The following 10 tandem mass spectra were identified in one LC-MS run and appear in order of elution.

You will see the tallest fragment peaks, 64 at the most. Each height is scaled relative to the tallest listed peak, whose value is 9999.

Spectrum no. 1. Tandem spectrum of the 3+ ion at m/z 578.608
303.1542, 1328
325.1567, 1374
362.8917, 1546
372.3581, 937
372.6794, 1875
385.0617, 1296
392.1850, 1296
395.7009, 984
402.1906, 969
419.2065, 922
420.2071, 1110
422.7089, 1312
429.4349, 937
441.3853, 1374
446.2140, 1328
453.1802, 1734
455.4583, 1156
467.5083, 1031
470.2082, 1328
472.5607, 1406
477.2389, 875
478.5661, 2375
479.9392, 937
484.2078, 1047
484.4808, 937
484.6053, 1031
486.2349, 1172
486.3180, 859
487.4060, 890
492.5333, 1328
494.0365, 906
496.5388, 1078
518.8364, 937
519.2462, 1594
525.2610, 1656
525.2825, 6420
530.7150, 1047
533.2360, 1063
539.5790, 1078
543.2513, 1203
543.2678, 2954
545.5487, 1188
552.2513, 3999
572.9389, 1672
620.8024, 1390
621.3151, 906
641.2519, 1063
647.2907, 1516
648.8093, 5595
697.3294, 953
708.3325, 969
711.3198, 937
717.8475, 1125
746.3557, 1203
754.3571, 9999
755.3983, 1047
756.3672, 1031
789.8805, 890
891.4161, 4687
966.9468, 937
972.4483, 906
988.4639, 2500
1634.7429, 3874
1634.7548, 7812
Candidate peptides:
#1 VGGSHGGPPPHGGDGHVGR [99%]
Share of listed intensity explained: 49%
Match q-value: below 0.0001
Protein match: Alpha-2-HS-glycoprotein-like (LOC116058870, A0A8D0AE30)
Interpreted peaks:
303.1542, 1328 (?)
325.1567, 1374 (b8^2)
362.8917, 1546 (?)
372.3581, 937 (?)
372.6794, 1875 (?)
385.0617, 1296 (?)
392.1850, 1296 (?)
395.7009, 984 (?)
402.1906, 969 (?)
419.2065, 922 (?)
420.2071, 1110 (b5-H2O)
422.7089, 1312 (?)
429.4349, 937 (?)
441.3853, 1374 (?)
446.2140, 1328 (y9^2)
453.1802, 1734 (?)
455.4583, 1156 (?)
467.5083, 1031 (?)
470.2082, 1328 (?)
472.5607, 1406 (?)
477.2389, 875 (?)
478.5661, 2375 (?)
479.9392, 937 (?)
484.2078, 1047 (?)
484.4808, 937 (?)
484.6053, 1031 (?)
486.2349, 1172 (y10-NH3^2)
486.3180, 859 (?)
487.4060, 890 (?)
492.5333, 1328 (?)
494.0365, 906 (?)
496.5388, 1078 (?)
518.8364, 937 (?)
519.2462, 1594 (b12^2)
525.2610, 1656 (?)
525.2825, 6420 (y5)
530.7150, 1047 (?)
533.2360, 1063 (?)
539.5790, 1078 (?)
543.2513, 1203 (?)
543.2678, 2954 (y11^2)
545.5487, 1188 (?)
552.2513, 3999 (b7)
572.9389, 1672 (prec-NH3^3)
620.8024, 1390 (?)
621.3151, 906 (?)
641.2519, 1063 (?)
647.2907, 1516 (?)
648.8093, 5595 (y14^2)
697.3294, 953 (y7)
708.3325, 969 (y15-H2O^2)
711.3198, 937 (?)
717.8475, 1125 (?)
746.3557, 1203 (b9)
754.3571, 9999 (y8)
755.3983, 1047 (?)
756.3672, 1031 (?)
789.8805, 890 (?)
891.4161, 4687 (y9)
966.9468, 937 (?)
972.4483, 906 (?)
988.4639, 2500 (y10)
1634.7429, 3874 (?)
1634.7548, 7812 (y18)

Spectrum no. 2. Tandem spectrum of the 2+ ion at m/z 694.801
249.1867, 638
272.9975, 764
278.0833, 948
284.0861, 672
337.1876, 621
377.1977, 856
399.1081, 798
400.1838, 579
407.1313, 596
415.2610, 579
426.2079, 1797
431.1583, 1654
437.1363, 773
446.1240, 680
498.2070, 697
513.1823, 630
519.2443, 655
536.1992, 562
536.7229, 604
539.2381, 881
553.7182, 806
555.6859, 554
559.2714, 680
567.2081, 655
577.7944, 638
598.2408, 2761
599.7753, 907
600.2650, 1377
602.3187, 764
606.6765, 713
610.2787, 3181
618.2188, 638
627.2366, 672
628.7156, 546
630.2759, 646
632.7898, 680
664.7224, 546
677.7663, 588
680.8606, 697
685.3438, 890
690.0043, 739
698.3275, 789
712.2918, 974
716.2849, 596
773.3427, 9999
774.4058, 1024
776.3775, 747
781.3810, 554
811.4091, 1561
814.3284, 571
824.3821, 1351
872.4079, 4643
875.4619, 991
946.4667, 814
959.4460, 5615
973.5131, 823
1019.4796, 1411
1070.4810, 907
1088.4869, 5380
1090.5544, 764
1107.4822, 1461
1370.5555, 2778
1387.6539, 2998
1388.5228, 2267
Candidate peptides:
#1 DGQESVYANYDK [99%]
Share of listed intensity explained: 43%
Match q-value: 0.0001
Interpreted peaks:
249.1867, 638 (?)
272.9975, 764 (?)
278.0833, 948 (?)
284.0861, 672 (b3-NH3)
337.1876, 621 (?)
377.1977, 856 (?)
399.1081, 798 (?)
400.1838, 579 (?)
407.1313, 596 (?)
415.2610, 579 (?)
426.2079, 1797 (?)
431.1583, 1654 (?)
437.1363, 773 (?)
446.1240, 680 (?)
498.2070, 697 (?)
513.1823, 630 (?)
519.2443, 655 (?)
536.1992, 562 (?)
536.7229, 604 (?)
539.2381, 881 (y4)
553.7182, 806 (?)
555.6859, 554 (?)
559.2714, 680 (?)
567.2081, 655 (?)
577.7944, 638 (?)
598.2408, 2761 (b6-H2O)
599.7753, 907 (y10-H2O^2)
600.2650, 1377 (y10-NH3^2)
602.3187, 764 (?)
606.6765, 713 (?)
610.2787, 3181 (y5)
618.2188, 638 (?)
627.2366, 672 (?)
628.7156, 546 (?)
630.2759, 646 (?)
632.7898, 680 (?)
664.7224, 546 (?)
677.7663, 588 (?)
680.8606, 697 (?)
685.3438, 890 (?)
690.0043, 739 (?)
698.3275, 789 (?)
712.2918, 974 (?)
716.2849, 596 (?)
773.3427, 9999 (y6)
774.4058, 1024 (?)
776.3775, 747 (?)
781.3810, 554 (?)
811.4091, 1561 (?)
814.3284, 571 (?)
824.3821, 1351 (?)
872.4079, 4643 (y7)
875.4619, 991 (?)
946.4667, 814 (?)
959.4460, 5615 (y8)
973.5131, 823 (?)
1019.4796, 1411 (?)
1070.4810, 907 (y9-H2O)
1088.4869, 5380 (y9)
1090.5544, 764 (?)
1107.4822, 1461 (?)
1370.5555, 2778 (?)
1387.6539, 2998 (?)
1388.5228, 2267 (?)

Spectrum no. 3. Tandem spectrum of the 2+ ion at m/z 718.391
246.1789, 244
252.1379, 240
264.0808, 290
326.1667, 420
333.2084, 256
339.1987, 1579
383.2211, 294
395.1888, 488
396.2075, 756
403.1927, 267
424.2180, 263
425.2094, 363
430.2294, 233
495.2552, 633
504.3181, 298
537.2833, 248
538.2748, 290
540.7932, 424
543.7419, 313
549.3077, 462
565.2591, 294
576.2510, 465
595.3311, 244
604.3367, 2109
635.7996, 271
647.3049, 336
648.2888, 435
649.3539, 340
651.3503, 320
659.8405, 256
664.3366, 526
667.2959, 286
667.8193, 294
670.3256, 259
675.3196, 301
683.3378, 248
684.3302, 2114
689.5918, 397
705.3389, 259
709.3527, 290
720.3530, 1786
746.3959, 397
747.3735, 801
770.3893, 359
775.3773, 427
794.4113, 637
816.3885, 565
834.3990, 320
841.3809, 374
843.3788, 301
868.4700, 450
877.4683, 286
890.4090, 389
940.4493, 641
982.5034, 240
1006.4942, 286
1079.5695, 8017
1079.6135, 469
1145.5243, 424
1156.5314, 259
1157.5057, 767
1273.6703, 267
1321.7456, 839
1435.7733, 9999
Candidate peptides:
#1 DKLLEFDKNSVK [90%]
Share of listed intensity explained: 43%
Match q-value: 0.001
Interpreted peaks:
246.1789, 244 (y2)
252.1379, 240 (?)
264.0808, 290 (?)
326.1667, 420 (?)
333.2084, 256 (y3)
339.1987, 1579 (b3-H2O)
383.2211, 294 (?)
395.1888, 488 (?)
396.2075, 756 (?)
403.1927, 267 (?)
424.2180, 263 (?)
425.2094, 363 (?)
430.2294, 233 (y4-NH3)
495.2552, 633 (?)
504.3181, 298 (?)
537.2833, 248 (?)
538.2748, 290 (?)
540.7932, 424 (?)
543.7419, 313 (?)
549.3077, 462 (?)
565.2591, 294 (?)
576.2510, 465 (?)
595.3311, 244 (?)
604.3367, 2109 (?)
635.7996, 271 (?)
647.3049, 336 (?)
648.2888, 435 (?)
649.3539, 340 (?)
651.3503, 320 (?)
659.8405, 256 (?)
664.3366, 526 (?)
667.2959, 286 (?)
667.8193, 294 (?)
670.3256, 259 (?)
675.3196, 301 (?)
683.3378, 248 (?)
684.3302, 2114 (?)
689.5918, 397 (?)
705.3389, 259 (?)
709.3527, 290 (?)
720.3530, 1786 (?)
746.3959, 397 (b6)
747.3735, 801 (?)
770.3893, 359 (?)
775.3773, 427 (?)
794.4113, 637 (?)
816.3885, 565 (?)
834.3990, 320 (?)
841.3809, 374 (?)
843.3788, 301 (?)
868.4700, 450 (?)
877.4683, 286 (?)
890.4090, 389 (?)
940.4493, 641 (?)
982.5034, 240 (?)
1006.4942, 286 (?)
1079.5695, 8017 (y9)
1079.6135, 469 (?)
1145.5243, 424 (?)
1156.5314, 259 (?)
1157.5057, 767 (?)
1273.6703, 267 (?)
1321.7456, 839 (?)
1435.7733, 9999 (prec)

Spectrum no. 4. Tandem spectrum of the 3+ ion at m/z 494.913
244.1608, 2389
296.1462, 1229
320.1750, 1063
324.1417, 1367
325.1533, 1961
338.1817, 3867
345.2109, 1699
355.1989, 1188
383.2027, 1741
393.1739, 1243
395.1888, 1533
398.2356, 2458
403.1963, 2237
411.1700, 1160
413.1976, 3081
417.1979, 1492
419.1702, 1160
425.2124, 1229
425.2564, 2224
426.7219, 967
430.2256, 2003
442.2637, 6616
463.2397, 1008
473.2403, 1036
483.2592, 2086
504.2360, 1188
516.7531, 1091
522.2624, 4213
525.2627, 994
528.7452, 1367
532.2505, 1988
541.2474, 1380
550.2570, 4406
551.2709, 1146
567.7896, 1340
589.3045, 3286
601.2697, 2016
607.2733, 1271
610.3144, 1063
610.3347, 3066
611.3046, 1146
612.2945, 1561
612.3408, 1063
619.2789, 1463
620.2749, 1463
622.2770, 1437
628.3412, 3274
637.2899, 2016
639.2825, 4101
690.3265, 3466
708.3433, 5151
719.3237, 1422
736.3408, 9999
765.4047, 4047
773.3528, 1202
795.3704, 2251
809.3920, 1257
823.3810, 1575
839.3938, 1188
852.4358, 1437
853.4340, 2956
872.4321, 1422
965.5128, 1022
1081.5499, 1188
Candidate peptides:
#1 FASPDLSHWPTPK [99%]
Share of listed intensity explained: 43%
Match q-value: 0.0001
Interpreted peaks:
244.1608, 2389 (y2)
296.1462, 1229 (?)
320.1750, 1063 (?)
324.1417, 1367 (?)
325.1533, 1961 (?)
338.1817, 3867 (int(LSH))
345.2109, 1699 (y3)
355.1989, 1188 (?)
383.2027, 1741 (y6^2)
393.1739, 1243 (?)
395.1888, 1533 (?)
398.2356, 2458 (?)
403.1963, 2237 (b4)
411.1700, 1160 (?)
413.1976, 3081 (int(SPDL))
417.1979, 1492 (?)
419.1702, 1160 (?)
425.2124, 1229 (?)
425.2564, 2224 (?)
426.7219, 967 (y7^2)
430.2256, 2003 (?)
442.2637, 6616 (y4)
463.2397, 1008 (?)
473.2403, 1036 (?)
483.2592, 2086 (y8^2)
504.2360, 1188 (?)
516.7531, 1091 (?)
522.2624, 4213 (?)
525.2627, 994 (?)
528.7452, 1367 (?)
532.2505, 1988 (y9-NH3^2)
541.2474, 1380 (?)
550.2570, 4406 (int(PDLSH))
551.2709, 1146 (?)
567.7896, 1340 (?)
589.3045, 3286 (y10^2)
601.2697, 2016 (?)
607.2733, 1271 (?)
610.3144, 1063 (?)
610.3347, 3066 (y5-H2O)
611.3046, 1146 (y5-NH3)
612.2945, 1561 (?)
612.3408, 1063 (?)
619.2789, 1463 (?)
620.2749, 1463 (?)
622.2770, 1437 (?)
628.3412, 3274 (y5)
637.2899, 2016 (?)
639.2825, 4101 (?)
690.3265, 3466 (?)
708.3433, 5151 (?)
719.3237, 1422 (?)
736.3408, 9999 (int(PDLSHW))
765.4047, 4047 (y6)
773.3528, 1202 (?)
795.3704, 2251 (?)
809.3920, 1257 (?)
823.3810, 1575 (?)
839.3938, 1188 (?)
852.4358, 1437 (y7)
853.4340, 2956 (?)
872.4321, 1422 (?)
965.5128, 1022 (y8)
1081.5499, 1188 (?)

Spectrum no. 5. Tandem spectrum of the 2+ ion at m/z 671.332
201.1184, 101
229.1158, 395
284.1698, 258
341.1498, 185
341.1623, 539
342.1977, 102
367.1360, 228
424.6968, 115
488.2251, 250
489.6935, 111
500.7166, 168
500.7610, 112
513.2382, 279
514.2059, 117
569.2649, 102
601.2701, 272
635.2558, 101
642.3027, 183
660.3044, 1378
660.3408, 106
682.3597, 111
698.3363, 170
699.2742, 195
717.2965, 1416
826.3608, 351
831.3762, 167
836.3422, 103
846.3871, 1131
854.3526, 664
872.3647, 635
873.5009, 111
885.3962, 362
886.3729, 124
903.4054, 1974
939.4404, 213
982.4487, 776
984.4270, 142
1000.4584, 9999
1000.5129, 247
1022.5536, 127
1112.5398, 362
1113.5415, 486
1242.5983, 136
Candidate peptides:
#1 VEIPGWFNDHK [99%]
Share of listed intensity explained: 78%
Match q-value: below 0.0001
Protein match: Ig-like domain-containing protein (A0A8C9XT36)
Interpreted peaks:
201.1184, 101 (a2)
229.1158, 395 (b2)
284.1698, 258 (y2)
341.1498, 185 (?)
341.1623, 539 (?)
342.1977, 102 (b3)
367.1360, 228 (int(NDH))
424.6968, 115 (?)
488.2251, 250 (int(PGWF))
489.6935, 111 (?)
500.7166, 168 (?)
500.7610, 112 (?)
513.2382, 279 (y4)
514.2059, 117 (?)
569.2649, 102 (?)
601.2701, 272 (?)
635.2558, 101 (?)
642.3027, 183 (y5-H2O)
660.3044, 1378 (y5)
660.3408, 106 (?)
682.3597, 111 (b6)
698.3363, 170 (?)
699.2742, 195 (?)
717.2965, 1416 (int(PGWFND))
826.3608, 351 (?)
831.3762, 167 (?)
836.3422, 103 (?)
846.3871, 1131 (y6)
854.3526, 664 (?)
872.3647, 635 (?)
873.5009, 111 (?)
885.3962, 362 (y7-H2O)
886.3729, 124 (y7-NH3)
903.4054, 1974 (y7)
939.4404, 213 (?)
982.4487, 776 (y8-H2O)
984.4270, 142 (?)
1000.4584, 9999 (y8)
1000.5129, 247 (?)
1022.5536, 127 (?)
1112.5398, 362 (?)
1113.5415, 486 (y9)
1242.5983, 136 (y10)

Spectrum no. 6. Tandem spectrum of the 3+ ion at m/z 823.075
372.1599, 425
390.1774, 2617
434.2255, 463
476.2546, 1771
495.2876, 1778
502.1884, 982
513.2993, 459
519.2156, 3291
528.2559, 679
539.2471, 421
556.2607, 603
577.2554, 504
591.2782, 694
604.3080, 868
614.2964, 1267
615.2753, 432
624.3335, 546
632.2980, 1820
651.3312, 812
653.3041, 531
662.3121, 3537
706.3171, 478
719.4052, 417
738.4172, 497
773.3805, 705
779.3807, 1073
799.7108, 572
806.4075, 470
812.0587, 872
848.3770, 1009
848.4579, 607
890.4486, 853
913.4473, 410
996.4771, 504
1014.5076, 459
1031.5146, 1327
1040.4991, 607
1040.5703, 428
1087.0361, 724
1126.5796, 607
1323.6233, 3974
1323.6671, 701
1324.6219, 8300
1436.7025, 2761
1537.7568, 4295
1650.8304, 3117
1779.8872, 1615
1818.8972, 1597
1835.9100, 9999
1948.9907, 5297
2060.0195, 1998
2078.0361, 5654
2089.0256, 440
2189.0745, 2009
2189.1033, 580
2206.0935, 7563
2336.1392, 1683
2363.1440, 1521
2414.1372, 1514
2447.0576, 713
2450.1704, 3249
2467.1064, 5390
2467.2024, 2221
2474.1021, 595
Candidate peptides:
#1 NFQELGQITIPADSFSKDPTMK [99%]
Share of listed intensity explained: 66%
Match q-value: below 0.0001
Interpreted peaks:
372.1599, 425 (b3-H2O)
390.1774, 2617 (b3)
434.2255, 463 (?)
476.2546, 1771 (y4)
495.2876, 1778 (?)
502.1884, 982 (b4-NH3)
513.2993, 459 (?)
519.2156, 3291 (b4)
528.2559, 679 (?)
539.2471, 421 (?)
556.2607, 603 (?)
577.2554, 504 (?)
591.2782, 694 (y5)
604.3080, 868 (a5)
614.2964, 1267 (b5-H2O)
615.2753, 432 (b5-NH3)
624.3335, 546 (?)
632.2980, 1820 (b5)
651.3312, 812 (?)
653.3041, 531 (y12-H2O^2)
662.3121, 3537 (y12^2)
706.3171, 478 (?)
719.4052, 417 (?)
738.4172, 497 (?)
773.3805, 705 (?)
779.3807, 1073 (?)
799.7108, 572 (?)
806.4075, 470 (y7)
812.0587, 872 (?)
848.3770, 1009 (?)
848.4579, 607 (?)
890.4486, 853 (?)
913.4473, 410 (b8-NH3)
996.4771, 504 (b18^2)
1014.5076, 459 (?)
1031.5146, 1327 (b9)
1040.4991, 607 (y9)
1040.5703, 428 (?)
1087.0361, 724 (b20-NH3^2)
1126.5796, 607 (b10-H2O)
1323.6233, 3974 (y12)
1323.6671, 701 (?)
1324.6219, 8300 (?)
1436.7025, 2761 (y13)
1537.7568, 4295 (y14)
1650.8304, 3117 (y15)
1779.8872, 1615 (?)
1818.8972, 1597 (y17-NH3)
1835.9100, 9999 (y17)
1948.9907, 5297 (y18)
2060.0195, 1998 (y19-H2O)
2078.0361, 5654 (y19)
2089.0256, 440 (b19)
2189.0745, 2009 (y20-NH3)
2189.1033, 580 (?)
2206.0935, 7563 (y20)
2336.1392, 1683 (y21-NH3)
2363.1440, 1521 (?)
2414.1372, 1514 (?)
2447.0576, 713 (?)
2450.1704, 3249 (?)
2467.1064, 5390 (?)
2467.2024, 2221 (prec)
2474.1021, 595 (?)

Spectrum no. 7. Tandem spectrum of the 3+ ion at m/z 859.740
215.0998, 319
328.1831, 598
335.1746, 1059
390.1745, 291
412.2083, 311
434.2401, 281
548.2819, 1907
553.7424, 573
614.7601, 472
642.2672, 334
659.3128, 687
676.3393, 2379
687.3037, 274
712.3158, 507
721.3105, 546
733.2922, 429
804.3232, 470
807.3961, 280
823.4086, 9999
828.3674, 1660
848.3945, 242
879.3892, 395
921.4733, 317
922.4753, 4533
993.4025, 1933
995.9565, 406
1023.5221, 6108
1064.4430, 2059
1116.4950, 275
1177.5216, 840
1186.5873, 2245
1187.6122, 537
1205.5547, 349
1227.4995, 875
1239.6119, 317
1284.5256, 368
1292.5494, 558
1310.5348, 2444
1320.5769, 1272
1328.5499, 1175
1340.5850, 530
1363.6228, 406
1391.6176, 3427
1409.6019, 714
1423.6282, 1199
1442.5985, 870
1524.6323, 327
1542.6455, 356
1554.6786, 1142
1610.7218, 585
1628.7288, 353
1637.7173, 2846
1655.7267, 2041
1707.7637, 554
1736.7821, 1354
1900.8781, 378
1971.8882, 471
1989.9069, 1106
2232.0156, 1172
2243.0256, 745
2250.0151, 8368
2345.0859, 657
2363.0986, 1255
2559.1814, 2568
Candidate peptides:
#1 DVMSTWKTKTSC(cam)ETVQIEYDR [90%]
Share of listed intensity explained: 41%
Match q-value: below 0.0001
Protein match: Uncharacterized protein zgc:113314 isoform X1 (zgc:113314, A0A6P6Q2Q5)
Interpreted peaks:
215.0998, 319 (b2)
328.1831, 598 (?)
335.1746, 1059 (?)
390.1745, 291 (?)
412.2083, 311 (y6^2)
434.2401, 281 (?)
548.2819, 1907 (?)
553.7424, 573 (?)
614.7601, 472 (?)
642.2672, 334 (?)
659.3128, 687 (?)
676.3393, 2379 (?)
687.3037, 274 (?)
712.3158, 507 (?)
721.3105, 546 (?)
733.2922, 429 (?)
804.3232, 470 (?)
807.3961, 280 (?)
823.4086, 9999 (y6)
828.3674, 1660 (b14^2)
848.3945, 242 (b7)
879.3892, 395 (?)
921.4733, 317 (?)
922.4753, 4533 (y7)
993.4025, 1933 (?)
995.9565, 406 (?)
1023.5221, 6108 (y8)
1064.4430, 2059 (?)
1116.4950, 275 (?)
1177.5216, 840 (?)
1186.5873, 2245 (?)
1187.6122, 537 (?)
1205.5547, 349 (?)
1227.4995, 875 (?)
1239.6119, 317 (?)
1284.5256, 368 (?)
1292.5494, 558 (?)
1310.5348, 2444 (?)
1320.5769, 1272 (?)
1328.5499, 1175 (?)
1340.5850, 530 (?)
1363.6228, 406 (?)
1391.6176, 3427 (?)
1409.6019, 714 (?)
1423.6282, 1199 (?)
1442.5985, 870 (?)
1524.6323, 327 (?)
1542.6455, 356 (?)
1554.6786, 1142 (b13)
1610.7218, 585 (y13-H2O)
1628.7288, 353 (y13)
1637.7173, 2846 (b14-H2O)
1655.7267, 2041 (b14)
1707.7637, 554 (?)
1736.7821, 1354 (b15-H2O)
1900.8781, 378 (?)
1971.8882, 471 (?)
1989.9069, 1106 (?)
2232.0156, 1172 (y18)
2243.0256, 745 (?)
2250.0151, 8368 (?)
2345.0859, 657 (y19-H2O)
2363.0986, 1255 (y19)
2559.1814, 2568 (?)

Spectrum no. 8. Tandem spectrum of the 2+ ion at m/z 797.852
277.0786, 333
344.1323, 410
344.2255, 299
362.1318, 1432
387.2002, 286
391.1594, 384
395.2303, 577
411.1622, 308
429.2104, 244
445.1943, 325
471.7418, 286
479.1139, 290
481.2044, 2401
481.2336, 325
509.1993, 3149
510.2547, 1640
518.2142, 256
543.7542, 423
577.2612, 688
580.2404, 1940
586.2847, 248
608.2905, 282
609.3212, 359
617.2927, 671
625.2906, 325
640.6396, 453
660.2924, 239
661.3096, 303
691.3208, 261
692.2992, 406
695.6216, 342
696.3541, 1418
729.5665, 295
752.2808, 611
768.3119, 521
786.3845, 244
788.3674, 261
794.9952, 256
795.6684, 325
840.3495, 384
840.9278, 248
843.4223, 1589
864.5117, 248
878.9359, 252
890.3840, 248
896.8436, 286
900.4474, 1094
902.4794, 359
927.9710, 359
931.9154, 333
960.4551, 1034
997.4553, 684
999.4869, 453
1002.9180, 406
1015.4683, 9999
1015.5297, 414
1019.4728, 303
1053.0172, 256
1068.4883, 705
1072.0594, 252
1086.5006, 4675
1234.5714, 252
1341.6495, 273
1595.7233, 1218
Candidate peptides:
#1 (pyro)-QSYFADGFSVDFTK [99%]
Share of listed intensity explained: 68%
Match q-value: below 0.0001
Protein match: Thyroxine-binding globulin (LOC116065880, A0A8C9YIC8)
Interpreted peaks:
277.0786, 333 (?)
344.1323, 410 (?)
344.2255, 299 (?)
362.1318, 1432 (b3)
387.2002, 286 (?)
391.1594, 384 (int(FADG))
395.2303, 577 (y3)
411.1622, 308 (?)
429.2104, 244 (?)
445.1943, 325 (?)
471.7418, 286 (?)
479.1139, 290 (?)
481.2044, 2401 (a4)
481.2336, 325 (?)
509.1993, 3149 (b4)
510.2547, 1640 (y4)
518.2142, 256 (?)
543.7542, 423 (y10^2)
577.2612, 688 (?)
580.2404, 1940 (b5)
586.2847, 248 (?)
608.2905, 282 (y11-H2O^2)
609.3212, 359 (y5)
617.2927, 671 (y11^2)
625.2906, 325 (?)
640.6396, 453 (?)
660.2924, 239 (?)
661.3096, 303 (?)
691.3208, 261 (?)
692.2992, 406 (?)
695.6216, 342 (?)
696.3541, 1418 (y6)
729.5665, 295 (?)
752.2808, 611 (b7)
768.3119, 521 (?)
786.3845, 244 (?)
788.3674, 261 (?)
794.9952, 256 (?)
795.6684, 325 (?)
840.3495, 384 (?)
840.9278, 248 (?)
843.4223, 1589 (y7)
864.5117, 248 (?)
878.9359, 252 (?)
890.3840, 248 (?)
896.8436, 286 (?)
900.4474, 1094 (y8)
902.4794, 359 (?)
927.9710, 359 (?)
931.9154, 333 (?)
960.4551, 1034 (?)
997.4553, 684 (y9-H2O)
999.4869, 453 (?)
1002.9180, 406 (?)
1015.4683, 9999 (y9)
1015.5297, 414 (?)
1019.4728, 303 (?)
1053.0172, 256 (?)
1068.4883, 705 (y10-H2O)
1072.0594, 252 (?)
1086.5006, 4675 (y10)
1234.5714, 252 (?)
1341.6495, 273 (?)
1595.7233, 1218 (?)

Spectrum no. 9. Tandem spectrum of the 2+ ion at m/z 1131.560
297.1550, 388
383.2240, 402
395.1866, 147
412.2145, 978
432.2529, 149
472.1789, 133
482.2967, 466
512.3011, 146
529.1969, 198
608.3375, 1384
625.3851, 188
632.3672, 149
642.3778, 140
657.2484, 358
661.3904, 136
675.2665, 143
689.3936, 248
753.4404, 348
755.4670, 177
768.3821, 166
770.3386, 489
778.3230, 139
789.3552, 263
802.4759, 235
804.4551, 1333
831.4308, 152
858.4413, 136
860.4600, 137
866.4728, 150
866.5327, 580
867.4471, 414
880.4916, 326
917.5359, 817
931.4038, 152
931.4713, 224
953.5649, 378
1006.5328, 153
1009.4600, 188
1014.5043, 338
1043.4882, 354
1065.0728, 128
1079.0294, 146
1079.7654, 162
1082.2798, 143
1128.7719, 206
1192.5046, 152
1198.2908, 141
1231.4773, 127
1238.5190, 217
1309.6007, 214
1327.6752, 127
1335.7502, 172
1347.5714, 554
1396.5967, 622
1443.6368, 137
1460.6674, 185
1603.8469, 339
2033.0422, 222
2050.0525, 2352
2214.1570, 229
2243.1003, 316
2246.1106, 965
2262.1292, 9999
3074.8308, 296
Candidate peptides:
#1 ALLDVLQLSANM(ox)EEEGTGISR [90%]
Share of listed intensity explained: 8%
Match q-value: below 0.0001
Protein match: Alpha-2-macroglobulin-like (LOC116039002, A0A8C9XDN2)
Interpreted peaks:
297.1550, 388 (?)
383.2240, 402 (?)
395.1866, 147 (?)
412.2145, 978 (?)
432.2529, 149 (y4)
472.1789, 133 (?)
482.2967, 466 (?)
512.3011, 146 (b5)
529.1969, 198 (?)
608.3375, 1384 (?)
625.3851, 188 (b6)
632.3672, 149 (?)
642.3778, 140 (?)
657.2484, 358 (?)
661.3904, 136 (?)
675.2665, 143 (?)
689.3936, 248 (?)
753.4404, 348 (b7)
755.4670, 177 (?)
768.3821, 166 (?)
770.3386, 489 (?)
778.3230, 139 (?)
789.3552, 263 (?)
802.4759, 235 (?)
804.4551, 1333 (?)
831.4308, 152 (?)
858.4413, 136 (?)
860.4600, 137 (?)
866.4728, 150 (?)
866.5327, 580 (b8)
867.4471, 414 (?)
880.4916, 326 (?)
917.5359, 817 (?)
931.4038, 152 (?)
931.4713, 224 (?)
953.5649, 378 (b9)
1006.5328, 153 (?)
1009.4600, 188 (?)
1014.5043, 338 (?)
1043.4882, 354 (?)
1065.0728, 128 (?)
1079.0294, 146 (?)
1079.7654, 162 (?)
1082.2798, 143 (?)
1128.7719, 206 (?)
1192.5046, 152 (?)
1198.2908, 141 (?)
1231.4773, 127 (?)
1238.5190, 217 (y11)
1309.6007, 214 (?)
1327.6752, 127 (?)
1335.7502, 172 (?)
1347.5714, 554 (?)
1396.5967, 622 (y13)
1443.6368, 137 (?)
1460.6674, 185 (?)
1603.8469, 339 (?)
2033.0422, 222 (?)
2050.0525, 2352 (?)
2214.1570, 229 (?)
2243.1003, 316 (?)
2246.1106, 965 (?)
2262.1292, 9999 (?)
3074.8308, 296 (?)

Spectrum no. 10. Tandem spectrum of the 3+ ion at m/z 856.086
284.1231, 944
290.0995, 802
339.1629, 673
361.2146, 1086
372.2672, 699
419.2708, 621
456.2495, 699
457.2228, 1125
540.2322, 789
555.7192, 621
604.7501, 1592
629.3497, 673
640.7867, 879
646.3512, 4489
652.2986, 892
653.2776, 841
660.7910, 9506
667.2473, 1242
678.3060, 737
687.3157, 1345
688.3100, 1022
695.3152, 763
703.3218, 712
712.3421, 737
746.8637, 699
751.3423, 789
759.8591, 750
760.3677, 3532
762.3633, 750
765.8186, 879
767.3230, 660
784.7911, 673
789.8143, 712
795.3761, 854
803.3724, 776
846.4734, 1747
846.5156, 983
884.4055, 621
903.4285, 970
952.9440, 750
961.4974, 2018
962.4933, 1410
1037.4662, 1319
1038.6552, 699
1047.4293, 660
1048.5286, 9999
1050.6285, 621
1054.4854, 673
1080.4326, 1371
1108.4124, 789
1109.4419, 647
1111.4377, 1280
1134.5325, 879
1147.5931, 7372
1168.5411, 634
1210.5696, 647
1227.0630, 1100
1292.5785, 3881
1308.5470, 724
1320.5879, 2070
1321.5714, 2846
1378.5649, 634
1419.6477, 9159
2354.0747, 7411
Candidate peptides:
#1 IVAYYHTNDNEVVSDSIWVDVK [90%]
Share of listed intensity explained: 61%
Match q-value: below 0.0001
Interpreted peaks:
284.1231, 944 (?)
290.0995, 802 (int(SDS))
339.1629, 673 (?)
361.2146, 1086 (y3)
372.2672, 699 (?)
419.2708, 621 (?)
456.2495, 699 (?)
457.2228, 1125 (?)
540.2322, 789 (?)
555.7192, 621 (?)
604.7501, 1592 (?)
629.3497, 673 (?)
640.7867, 879 (?)
646.3512, 4489 (y5)
652.2986, 892 (?)
653.2776, 841 (?)
660.7910, 9506 (b11^2)
667.2473, 1242 (?)
678.3060, 737 (?)
687.3157, 1345 (?)
688.3100, 1022 (?)
695.3152, 763 (?)
703.3218, 712 (?)
712.3421, 737 (?)
746.8637, 699 (?)
751.3423, 789 (b13-NH3^2)
759.8591, 750 (b13^2)
760.3677, 3532 (?)
762.3633, 750 (?)
765.8186, 879 (?)
767.3230, 660 (?)
784.7911, 673 (?)
789.8143, 712 (?)
795.3761, 854 (?)
803.3724, 776 (b14^2)
846.4734, 1747 (y7)
846.5156, 983 (?)
884.4055, 621 (?)
903.4285, 970 (?)
952.9440, 750 (?)
961.4974, 2018 (y8)
962.4933, 1410 (y8 iso1)
1037.4662, 1319 (?)
1038.6552, 699 (?)
1047.4293, 660 (?)
1048.5286, 9999 (y9)
1050.6285, 621 (?)
1054.4854, 673 (?)
1080.4326, 1371 (?)
1108.4124, 789 (?)
1109.4419, 647 (?)
1111.4377, 1280 (?)
1134.5325, 879 (?)
1147.5931, 7372 (y10)
1168.5411, 634 (y20-H2O^2)
1210.5696, 647 (b21^2)
1227.0630, 1100 (y21^2)
1292.5785, 3881 (a11)
1308.5470, 724 (?)
1320.5879, 2070 (b11)
1321.5714, 2846 (?)
1378.5649, 634 (?)
1419.6477, 9159 (b12)
2354.0747, 7411 (y20)

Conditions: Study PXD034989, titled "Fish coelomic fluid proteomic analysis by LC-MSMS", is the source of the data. Peptides were produced with trypsin as the protease. Which instrument? timsTOF Pro.